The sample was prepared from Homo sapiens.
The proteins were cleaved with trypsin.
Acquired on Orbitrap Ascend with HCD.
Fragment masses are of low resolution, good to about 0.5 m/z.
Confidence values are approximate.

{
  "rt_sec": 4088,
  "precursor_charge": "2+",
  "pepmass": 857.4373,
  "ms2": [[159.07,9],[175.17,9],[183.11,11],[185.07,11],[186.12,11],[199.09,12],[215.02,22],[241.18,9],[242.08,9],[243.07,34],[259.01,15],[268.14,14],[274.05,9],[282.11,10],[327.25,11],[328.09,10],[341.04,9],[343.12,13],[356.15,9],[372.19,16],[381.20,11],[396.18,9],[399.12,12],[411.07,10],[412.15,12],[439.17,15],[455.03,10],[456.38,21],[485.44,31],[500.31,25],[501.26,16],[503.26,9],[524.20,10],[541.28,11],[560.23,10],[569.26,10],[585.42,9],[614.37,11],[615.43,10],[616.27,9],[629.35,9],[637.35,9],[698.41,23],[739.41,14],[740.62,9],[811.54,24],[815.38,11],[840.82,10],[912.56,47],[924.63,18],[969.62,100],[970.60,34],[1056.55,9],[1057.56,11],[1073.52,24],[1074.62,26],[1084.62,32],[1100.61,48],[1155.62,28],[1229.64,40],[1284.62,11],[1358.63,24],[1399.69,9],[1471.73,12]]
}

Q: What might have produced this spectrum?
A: GVGTDEAC(+57.02)LIEILASR(+10.01) (near certain)

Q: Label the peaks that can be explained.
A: 185.07 -> y(1)+ | 343.12 -> y(3)+ | 412.15 -> b(5)-H2O+ | 456.38 -> y(4)+ | 541.28 -> b(6)-H2O+ | 698.41 -> y(6)+ | 811.54 -> y(7)+ | 924.63 -> y(8)+ | 1084.62 -> y(9)+ | 1155.62 -> y(10)+ | 1284.62 -> y(11)+ | 1399.69 -> y(12)+

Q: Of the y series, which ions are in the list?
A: y1, y3, y4, y6, y7, y8, y9, y10, y11 and y12.

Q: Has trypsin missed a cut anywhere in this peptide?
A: None present.

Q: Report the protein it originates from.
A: Annexin A11 (ANXA11, P50995), residues 287 to 302.

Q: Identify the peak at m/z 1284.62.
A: Ion y(11)+ is the peak at m/z 1284.62: the last 11 residues (EACLIEILASR), charge 1+.